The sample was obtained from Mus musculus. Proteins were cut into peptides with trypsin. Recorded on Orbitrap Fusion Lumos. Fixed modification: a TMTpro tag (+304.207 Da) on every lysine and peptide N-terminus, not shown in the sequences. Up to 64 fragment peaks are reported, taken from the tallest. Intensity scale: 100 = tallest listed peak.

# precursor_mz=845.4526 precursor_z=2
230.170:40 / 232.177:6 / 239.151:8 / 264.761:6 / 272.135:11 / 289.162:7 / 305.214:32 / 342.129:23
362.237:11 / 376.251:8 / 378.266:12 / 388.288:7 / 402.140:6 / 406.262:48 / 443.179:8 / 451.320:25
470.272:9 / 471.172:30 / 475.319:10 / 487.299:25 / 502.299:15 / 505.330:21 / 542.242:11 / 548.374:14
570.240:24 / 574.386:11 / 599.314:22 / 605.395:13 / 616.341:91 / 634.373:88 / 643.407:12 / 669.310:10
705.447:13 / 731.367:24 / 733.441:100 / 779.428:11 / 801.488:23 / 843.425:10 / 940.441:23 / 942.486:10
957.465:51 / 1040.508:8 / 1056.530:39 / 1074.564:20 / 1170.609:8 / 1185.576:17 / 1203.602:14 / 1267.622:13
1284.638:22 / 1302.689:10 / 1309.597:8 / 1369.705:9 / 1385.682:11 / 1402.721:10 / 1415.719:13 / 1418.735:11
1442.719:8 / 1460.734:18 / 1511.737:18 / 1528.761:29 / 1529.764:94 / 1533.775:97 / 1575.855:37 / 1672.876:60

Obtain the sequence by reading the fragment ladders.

Precursor record: m/z 845.4526 | charge 2+ | neutral mass 1688.891 Da.

Here is the y series, read from the C-terminus and starting from water plus a proton (19.018):
y2 289.162: +270.144 = possibly N + R (order not shown)
y4 487.299: +198.137 = a gap consistent with V + V
y5 616.341: +129.042 = E
y6 731.367: +115.026 = D
y8 957.465: +226.098 = possibly E + P (order not shown)
y9 1056.530: +99.065 = V
y10 1185.576: +129.046 = E
y11 1284.638: +99.062 = V
Final y -> MH+: 405.26 = T with the terminal +304.21

The b-ion series, read from the N-terminus, with a start of 1.007 (one proton):
b1 406.262: +405.255 = T with the terminal +304.21
b2 505.330: +99.068 = V
b3 634.373: +129.043 = E
b4 733.441: +99.068 = V
b ion 1074.564: +341.123 = a gap that this step does not resolve
b ion 1203.602: +129.038 = E

Sequence with mass gaps: TVEV{226.098}DE{198.137}{270.144}.

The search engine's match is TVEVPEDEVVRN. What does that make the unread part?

226.098: PE, 226.095 by calculation
198.137: VV, 198.137 by calculation
270.144: RN, 270.144 by calculation
Peptide mass: 1688.891 Da (calculated).

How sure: very high, 99%
Peak identities: y2 (289.162), y4 (487.299), y5 (616.341), y6 (731.367), y8 (957.465), y9 (1056.530), y10 (1185.576), y11 (1284.638), b1 (406.262), b2 (505.330), b3 (634.373), b4 (733.441), b7 (1074.564), b8 (1203.602), b11²⁺ (779.428), y2-NH3 (272.135), y4-NH3 (470.272), y5-NH3 (599.314), y8-NH3 (940.441), y11-NH3 (1267.622), a1 (378.266), a4 (705.447), int. PED (342.129), int. PEDE (471.172), int. PEDEV (570.240), int. PEDEVV (669.310), tag ion (305.214)